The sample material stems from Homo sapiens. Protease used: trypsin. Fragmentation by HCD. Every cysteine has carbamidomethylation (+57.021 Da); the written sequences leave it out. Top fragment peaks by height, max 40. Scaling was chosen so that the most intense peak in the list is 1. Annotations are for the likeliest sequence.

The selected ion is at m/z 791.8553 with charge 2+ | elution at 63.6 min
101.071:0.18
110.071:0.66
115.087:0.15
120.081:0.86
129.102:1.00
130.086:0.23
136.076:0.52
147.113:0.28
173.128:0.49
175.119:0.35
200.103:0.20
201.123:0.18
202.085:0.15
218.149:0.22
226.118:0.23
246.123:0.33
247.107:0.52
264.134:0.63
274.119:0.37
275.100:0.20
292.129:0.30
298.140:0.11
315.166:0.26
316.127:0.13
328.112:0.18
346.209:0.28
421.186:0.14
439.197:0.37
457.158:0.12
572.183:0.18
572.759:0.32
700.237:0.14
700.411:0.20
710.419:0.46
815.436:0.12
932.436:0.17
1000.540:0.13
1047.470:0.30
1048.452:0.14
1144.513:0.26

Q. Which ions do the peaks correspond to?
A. 147.11 -> y1 +K, 218.15 -> y2 +A, 346.21 -> y4 +GA, 932.44 -> y9, 1047.47 -> y10 +N[Deamidated], 1144.51 -> y11 +P, 572.76 -> y11++, 292.13 -> b2 +QY, 439.20 -> b3 +F, 129.10 -> y1-H2O, 130.09 -> y1-NH3, 201.12 -> y2-NH3, 274.12 -> b2-H2O, 275.10 -> b2-NH3, 421.19 -> b3-H2O, 101.07 -> a1, 264.13 -> a2, 200.10 -> int GAA, 328.11 -> int PN[Deamidated]D, 457.16 -> int PN[Deamidated]DE, 572.18 -> int PN[Deamidated]DED, 700.24 -> int PN[Deamidated]DEDQ, 120.08 -> immonium F, 136.08 -> immonium Y

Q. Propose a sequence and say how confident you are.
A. QYFPN[Deamidated]DEDQVGAAK
Probability: 98%